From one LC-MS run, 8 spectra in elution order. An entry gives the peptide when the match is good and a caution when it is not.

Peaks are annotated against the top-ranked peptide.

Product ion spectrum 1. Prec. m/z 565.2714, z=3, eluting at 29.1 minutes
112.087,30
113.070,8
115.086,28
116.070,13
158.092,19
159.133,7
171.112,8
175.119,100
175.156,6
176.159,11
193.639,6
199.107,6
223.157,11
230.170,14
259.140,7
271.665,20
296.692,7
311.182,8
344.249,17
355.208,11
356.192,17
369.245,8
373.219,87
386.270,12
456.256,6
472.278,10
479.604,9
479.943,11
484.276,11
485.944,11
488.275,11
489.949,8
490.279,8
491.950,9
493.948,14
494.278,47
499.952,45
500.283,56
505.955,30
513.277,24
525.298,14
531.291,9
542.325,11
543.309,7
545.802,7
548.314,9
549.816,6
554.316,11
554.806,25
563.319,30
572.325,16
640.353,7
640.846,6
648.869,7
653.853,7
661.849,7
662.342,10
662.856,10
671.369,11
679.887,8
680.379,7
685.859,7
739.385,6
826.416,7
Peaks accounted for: 175.119 -> y1 +R, 373.219 -> y3 +PT, 386.270 -> b1 +[+229.1629]-R, 193.639 -> b1++, 158.092 -> y1-NH3, 259.140 -> y2-NH3, 355.208 -> y3-H2O, 356.192 -> y3-NH3, 456.256 -> y4-H3PO4, 513.277 -> y5-H3PO4, 542.325 -> b3-H3PO4, 271.665 -> b3-H3PO4++, 112.087 -> immonium R-NH3, 230.170 -> cleaved tag
Interpretation: [+229.1629]-RSS[+79.9663]LSSRGT[+79.9663]PTR, probability 45% or [+229.1629]-RS[+79.9663]SLSSRGT[+79.9663]PTR, probability 25% or [+229.1629]-RSSLS[+79.9663]SRGT[+79.9663]PTR, probability 10% or [+229.1629]-RSSLSS[+79.9663]RGT[+79.9663]PTR, probability 5%
The doubt is over which residue is modified.

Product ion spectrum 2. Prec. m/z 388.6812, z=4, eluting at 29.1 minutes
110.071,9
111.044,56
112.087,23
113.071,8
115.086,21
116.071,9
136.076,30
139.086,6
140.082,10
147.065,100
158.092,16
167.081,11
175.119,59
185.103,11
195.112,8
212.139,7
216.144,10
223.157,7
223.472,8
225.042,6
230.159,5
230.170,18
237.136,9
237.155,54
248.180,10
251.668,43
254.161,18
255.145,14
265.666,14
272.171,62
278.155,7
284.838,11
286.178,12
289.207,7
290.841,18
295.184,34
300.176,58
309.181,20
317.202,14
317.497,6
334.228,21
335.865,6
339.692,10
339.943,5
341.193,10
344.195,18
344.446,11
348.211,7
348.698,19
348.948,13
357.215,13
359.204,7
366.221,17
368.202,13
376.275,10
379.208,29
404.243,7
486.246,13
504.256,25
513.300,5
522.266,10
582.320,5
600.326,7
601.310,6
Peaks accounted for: 175.119 -> y1 +R, 272.171 -> y2 +P, 317.202 -> b1 +[+229.1629]-S, 237.155 -> b2++ +R, 265.666 -> b3++ +G, 317.497 -> b6+++ +S[+79.9663]PR, 158.092 -> y1-NH3, 254.161 -> y2-H2O, 255.145 -> y2-NH3, 341.193 -> y3-H3PO4, 504.256 -> y4-H3PO4, 379.208 -> y6-H3PO4++, 513.300 -> b3-NH3, 300.176 -> b4-H3PO4++, 289.207 -> a1, 112.087 -> immonium R-NH3, 136.076 -> immonium Y, 230.170 -> cleaved tag
Interpretation: [+229.1629]-SRGS[+79.9663]PRYS[+79.9663]PR, probability 98%
Calculated mass: 1550.6959 Da
Precursor mass error: -0.1 ppm
Explained intensity: 41%
Bonds covered: 6 of 9

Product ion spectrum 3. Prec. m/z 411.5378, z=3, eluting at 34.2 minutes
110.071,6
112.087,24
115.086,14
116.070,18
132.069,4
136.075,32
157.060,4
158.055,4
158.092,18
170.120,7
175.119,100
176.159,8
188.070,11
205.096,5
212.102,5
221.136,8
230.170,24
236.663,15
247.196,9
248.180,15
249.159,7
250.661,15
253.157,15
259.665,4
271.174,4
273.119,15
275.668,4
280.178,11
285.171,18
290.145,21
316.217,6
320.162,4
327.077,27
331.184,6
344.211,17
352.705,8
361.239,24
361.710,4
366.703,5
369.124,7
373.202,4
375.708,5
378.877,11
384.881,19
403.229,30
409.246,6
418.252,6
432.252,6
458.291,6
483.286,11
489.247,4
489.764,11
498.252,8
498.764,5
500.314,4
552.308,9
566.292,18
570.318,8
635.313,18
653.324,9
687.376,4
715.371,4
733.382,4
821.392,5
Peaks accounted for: 175.119 -> y1 +R, 290.145 -> y2 +D, 403.229 -> y3 +I, 566.292 -> y4 +Y, 344.211 -> b1 +[+229.1629]-N, 500.314 -> b2 +R, 250.661 -> b2++, 158.092 -> y1-NH3, 273.119 -> y2-NH3, 635.313 -> y5-H3PO4, 483.286 -> b2-NH3, 285.171 -> b3-H3PO4++, 366.703 -> b4-H3PO4++, 316.217 -> a1, 378.877 -> p-H3PO4+++, 112.087 -> immonium R-NH3, 136.075 -> immonium Y, 230.170 -> cleaved tag
Interpretation: [+229.1629]-NRS[+79.9663]YIDR, probability 99%
Calculated mass: 1231.5913 Da
Precursor mass error: +0.2 ppm
Explained intensity: 51%
Bonds covered: 6 of 6

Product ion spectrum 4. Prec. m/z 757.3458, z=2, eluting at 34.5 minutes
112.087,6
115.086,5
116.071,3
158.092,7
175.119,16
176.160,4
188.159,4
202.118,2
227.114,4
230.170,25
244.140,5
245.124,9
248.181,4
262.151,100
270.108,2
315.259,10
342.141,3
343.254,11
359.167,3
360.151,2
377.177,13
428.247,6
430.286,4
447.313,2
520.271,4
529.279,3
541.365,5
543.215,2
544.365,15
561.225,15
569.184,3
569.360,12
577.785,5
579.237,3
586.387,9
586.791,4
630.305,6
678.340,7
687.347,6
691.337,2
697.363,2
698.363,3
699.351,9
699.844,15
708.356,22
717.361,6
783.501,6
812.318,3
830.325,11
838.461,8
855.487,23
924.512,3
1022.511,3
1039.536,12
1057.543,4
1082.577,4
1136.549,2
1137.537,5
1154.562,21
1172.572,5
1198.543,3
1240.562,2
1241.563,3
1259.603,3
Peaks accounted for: 175.119 -> y1 +R, 262.151 -> y2 +S, 377.177 -> y3 +D, 343.254 -> b1 +[+229.1629]-I, 430.286 -> b2 +S, 586.387 -> b3 +R, 855.487 -> b6 +PGD, 428.247 -> b6++, 158.092 -> y1-NH3, 244.140 -> y2-H2O, 245.124 -> y2-NH3, 359.167 -> y3-H2O, 360.151 -> y3-NH3, 561.225 -> y5-H3PO4, 830.325 -> y8-H3PO4, 569.360 -> b3-NH3, 838.461 -> b6-NH3, 924.512 -> b7-H3PO4, 1039.536 -> b8-H3PO4, 520.271 -> b8-H3PO4++, 1154.562 -> b9-H3PO4, 577.785 -> b9-H3PO4++, 315.259 -> a1, 708.356 -> p-H3PO4++, 270.108 -> internal-PGD, 112.087 -> immonium R-NH3, 230.170 -> cleaved tag
Interpretation: [+229.1629]-ISRPGDS[+79.9663]DDSR, probability 99%
Calculated mass: 1512.6773 Da
Precursor mass error: -0.1 ppm
Explained intensity: 69%
Bonds covered: 7 of 10

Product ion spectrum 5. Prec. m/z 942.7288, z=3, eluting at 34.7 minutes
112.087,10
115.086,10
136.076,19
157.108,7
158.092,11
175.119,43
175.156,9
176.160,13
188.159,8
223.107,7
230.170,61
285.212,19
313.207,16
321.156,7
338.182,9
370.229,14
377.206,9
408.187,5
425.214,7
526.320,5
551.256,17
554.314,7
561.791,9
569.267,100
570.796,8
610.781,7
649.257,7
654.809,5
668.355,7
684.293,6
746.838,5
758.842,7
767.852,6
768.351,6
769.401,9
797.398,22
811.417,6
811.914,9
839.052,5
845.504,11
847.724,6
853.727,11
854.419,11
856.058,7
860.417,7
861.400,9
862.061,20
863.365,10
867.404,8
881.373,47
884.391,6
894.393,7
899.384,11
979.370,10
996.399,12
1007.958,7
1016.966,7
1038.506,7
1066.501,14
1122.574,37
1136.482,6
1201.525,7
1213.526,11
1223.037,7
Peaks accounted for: 175.119 -> y1 +R, 338.182 -> y2 +Y, 425.214 -> y3 +S, 569.267 -> y5 +GS, 684.293 -> y6 +D, 377.206 -> b1 +[+229.1629]-M[+15.9949], 861.400 -> b7, 157.108 -> y1-H2O, 158.092 -> y1-NH3, 321.156 -> y2-NH3, 408.187 -> y3-NH3, 551.256 -> y5-H2O, 996.399 -> y9-H3PO4, 654.809 -> y11-H3PO4++, 767.852 -> y13-H3PO4++, 370.229 -> b2-CH4SO, 554.314 -> b4-CH4SO, 668.355 -> b6-CH4SO, 797.398 -> b7-CH4SO, 854.419 -> b8-CH4SO, 112.087 -> immonium R-NH3, 136.076 -> immonium Y, 230.170 -> cleaved tag, 768.351 -> y13-H3PO4++ isotope
Interpretation: [+229.1629]-M[+15.9949]GPSGGEGM[+15.9949]EPERRDS[+79.9663]QDGSSYR, probability 65% or [+229.1629]-M[+15.9949]GPS[+79.9663]GGEGM[+15.9949]EPERRDSQDGSSYR, probability 35%
The doubt is over which residue is modified.

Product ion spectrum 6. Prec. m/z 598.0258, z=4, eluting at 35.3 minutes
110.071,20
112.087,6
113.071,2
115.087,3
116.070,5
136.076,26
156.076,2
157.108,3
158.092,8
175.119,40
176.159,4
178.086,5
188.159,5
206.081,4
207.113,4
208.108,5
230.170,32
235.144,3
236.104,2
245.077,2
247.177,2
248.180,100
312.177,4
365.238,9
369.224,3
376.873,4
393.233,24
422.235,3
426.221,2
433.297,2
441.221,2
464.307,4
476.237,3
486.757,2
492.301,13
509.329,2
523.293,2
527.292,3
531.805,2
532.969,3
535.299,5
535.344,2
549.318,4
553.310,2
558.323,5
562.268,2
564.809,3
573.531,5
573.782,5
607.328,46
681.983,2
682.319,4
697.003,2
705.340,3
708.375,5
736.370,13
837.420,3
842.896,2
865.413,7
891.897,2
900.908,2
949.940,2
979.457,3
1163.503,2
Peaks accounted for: 175.119 -> y1 +R, 393.233 -> b1 +[+229.1629]-Y, 492.301 -> b2 +V, 607.328 -> b3 +D, 708.375 -> b4 +T, 736.370 -> b7++ +YK[+229.1629]Y[+79.9663], 157.108 -> y1-H2O, 158.092 -> y1-NH3, 365.238 -> a1, 464.307 -> a2, 573.531 -> p-H3PO4++++, 112.087 -> immonium R-NH3, 136.076 -> immonium Y, 230.170 -> cleaved tag, 573.782 -> p-H3PO4++++ isotope
Interpretation: [+229.1629]-YVDTYK[+229.1629]Y[+79.9663]LEEEY[+79.9663]R, probability 60% or [+229.1629]-YVDTY[+79.9663]K[+229.1629]YLEEEY[+79.9663]R, probability 20% or [+229.1629]-YVDTY[+79.9663]K[+229.1629]Y[+79.9663]LEEEYR, probability 20%
The doubt is over which residue is modified.

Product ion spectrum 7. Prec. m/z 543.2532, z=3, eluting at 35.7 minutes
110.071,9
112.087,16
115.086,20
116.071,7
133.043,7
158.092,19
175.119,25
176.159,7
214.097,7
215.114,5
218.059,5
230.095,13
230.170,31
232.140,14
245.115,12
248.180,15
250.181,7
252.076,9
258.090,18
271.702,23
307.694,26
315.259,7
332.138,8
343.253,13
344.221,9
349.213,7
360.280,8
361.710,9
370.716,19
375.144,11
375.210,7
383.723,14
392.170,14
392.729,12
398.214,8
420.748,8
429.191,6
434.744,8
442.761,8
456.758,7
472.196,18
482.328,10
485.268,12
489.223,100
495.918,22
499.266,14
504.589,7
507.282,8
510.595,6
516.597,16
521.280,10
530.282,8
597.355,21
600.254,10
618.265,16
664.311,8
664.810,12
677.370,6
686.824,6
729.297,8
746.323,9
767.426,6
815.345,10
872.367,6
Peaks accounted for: 175.119 -> y1 +R, 232.140 -> y2 +G, 392.170 -> y3 +C[+57.0215], 489.223 -> y4 +P, 245.115 -> y4++, 618.265 -> y5 +E, 746.323 -> y6 +Q, 343.253 -> b1 +[+229.1629]-I, 250.181 -> b2++ +R, 307.694 -> b3++ +D, 158.092 -> y1-NH3, 215.114 -> y2-NH3, 375.144 -> y3-NH3, 472.196 -> y4-NH3, 600.254 -> y5-H2O, 729.297 -> y6-NH3, 815.345 -> y7-H3PO4, 482.328 -> b2-NH3, 597.355 -> b3-NH3, 349.213 -> b4-H2O++, 392.729 -> b5-H3PO4++, 456.758 -> b6-H3PO4++, 521.280 -> b7-H3PO4++, 315.259 -> a1, 510.595 -> p-H3PO4+++, 218.059 -> internal-C[+57.0215]G, 230.095 -> internal-PC[+57.0215]-CO, 258.090 -> internal-PC[+57.0215], 112.087 -> immonium R-NH3, 133.043 -> immonium C(cam), 230.170 -> cleaved tag
Interpretation: [+229.1629]-IRDTS[+79.9663]QEPC[+57.0215]GR, probability 60% or [+229.1629]-IRDT[+79.9663]SQEPC[+57.0215]GR, probability 40%
The doubt is over which residue is modified.

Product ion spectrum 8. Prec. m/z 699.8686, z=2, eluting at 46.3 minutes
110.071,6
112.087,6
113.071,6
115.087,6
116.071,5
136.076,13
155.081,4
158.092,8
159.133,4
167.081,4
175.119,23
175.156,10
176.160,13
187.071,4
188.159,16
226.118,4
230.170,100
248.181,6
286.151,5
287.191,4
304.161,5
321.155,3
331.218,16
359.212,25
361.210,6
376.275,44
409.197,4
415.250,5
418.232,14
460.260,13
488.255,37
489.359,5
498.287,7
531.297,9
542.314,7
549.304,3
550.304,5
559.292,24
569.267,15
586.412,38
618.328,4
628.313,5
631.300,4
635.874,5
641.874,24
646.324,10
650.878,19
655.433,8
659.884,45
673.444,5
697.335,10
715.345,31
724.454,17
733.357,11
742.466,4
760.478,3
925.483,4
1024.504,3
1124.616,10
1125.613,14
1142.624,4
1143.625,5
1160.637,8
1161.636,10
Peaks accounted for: 376.275 -> y1 +K[+229.1629], 489.359 -> y2 +L, 586.412 -> y3 +P, 359.212 -> b1 +[+229.1629]-E, 488.255 -> b2 +E, 559.292 -> b3 +A, 646.324 -> b4 +S, 655.433 -> y4-H3PO4, 742.466 -> y5-H3PO4, 628.313 -> b4-H2O, 715.345 -> b5-H3PO4, 925.483 -> b7-H3PO4, 331.218 -> a1, 460.260 -> a2, 531.297 -> a3, 618.328 -> a4, 650.878 -> p-H3PO4++, 230.170 -> cleaved tag
Interpretation: [+229.1629]-EEASS[+79.9663]PLK[+229.1629], probability 85% or [+229.1629]-EEAS[+79.9663]SPLK[+229.1629], probability 10%
The doubt is over which residue is modified.
Calculated mass: 1397.7209 Da
Precursor mass error: +1.2 ppm
Explained intensity: 50%
Bonds covered: 7 of 7

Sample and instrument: Sample origin: Homo sapiens. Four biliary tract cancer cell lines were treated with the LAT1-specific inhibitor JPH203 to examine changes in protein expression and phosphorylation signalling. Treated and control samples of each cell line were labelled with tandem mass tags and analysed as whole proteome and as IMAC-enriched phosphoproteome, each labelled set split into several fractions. The sample: strain: KKU-213; material: biliary tract cancer cells; extract: IMAC phosphopeptide enrichment. The proteins had been digested by trypsin. Source instrument: Q Exactive.